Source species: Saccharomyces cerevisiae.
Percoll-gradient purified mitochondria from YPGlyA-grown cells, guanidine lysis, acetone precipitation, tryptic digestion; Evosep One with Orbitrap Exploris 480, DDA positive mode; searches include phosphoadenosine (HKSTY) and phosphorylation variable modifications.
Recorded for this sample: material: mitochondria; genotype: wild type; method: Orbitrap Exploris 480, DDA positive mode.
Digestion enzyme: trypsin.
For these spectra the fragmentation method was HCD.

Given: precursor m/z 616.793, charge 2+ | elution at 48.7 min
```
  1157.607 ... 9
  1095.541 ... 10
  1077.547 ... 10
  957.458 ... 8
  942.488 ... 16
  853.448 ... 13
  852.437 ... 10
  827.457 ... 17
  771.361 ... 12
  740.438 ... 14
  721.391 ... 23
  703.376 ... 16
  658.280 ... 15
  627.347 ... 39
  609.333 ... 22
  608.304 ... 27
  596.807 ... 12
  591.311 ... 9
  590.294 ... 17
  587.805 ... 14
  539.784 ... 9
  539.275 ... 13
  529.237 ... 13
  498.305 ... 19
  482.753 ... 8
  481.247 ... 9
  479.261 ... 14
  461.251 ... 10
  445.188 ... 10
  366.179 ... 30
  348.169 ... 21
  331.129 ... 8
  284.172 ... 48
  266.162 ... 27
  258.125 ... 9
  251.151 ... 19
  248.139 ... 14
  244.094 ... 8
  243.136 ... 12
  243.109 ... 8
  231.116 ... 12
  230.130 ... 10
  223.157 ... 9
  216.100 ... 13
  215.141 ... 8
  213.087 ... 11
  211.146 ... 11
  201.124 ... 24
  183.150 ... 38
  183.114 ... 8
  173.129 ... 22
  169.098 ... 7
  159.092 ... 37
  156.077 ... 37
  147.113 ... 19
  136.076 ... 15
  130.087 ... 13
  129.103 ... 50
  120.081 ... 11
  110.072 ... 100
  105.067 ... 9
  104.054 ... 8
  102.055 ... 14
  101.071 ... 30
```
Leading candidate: QFWLEGQTSH
Chance of being right: 95%
Modifications: none; Elemental formula: C56H77N15O17; Monoisotopic mass: 1231.5622 Da; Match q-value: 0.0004; Specificity: one end was not made by the enzyme
Interpreted peaks: 110.072 is Imm-H, 156.077 is y1, 159.092 is Imm-W, 101.071 is a1, 658.280 is y6, 248.139 is a2, 102.055 is Imm-E, 529.237 is y5, 771.361 is y7, 120.081 is Imm-F, 445.188 is b3-17, 258.125 is b2-18, 243.109 is y2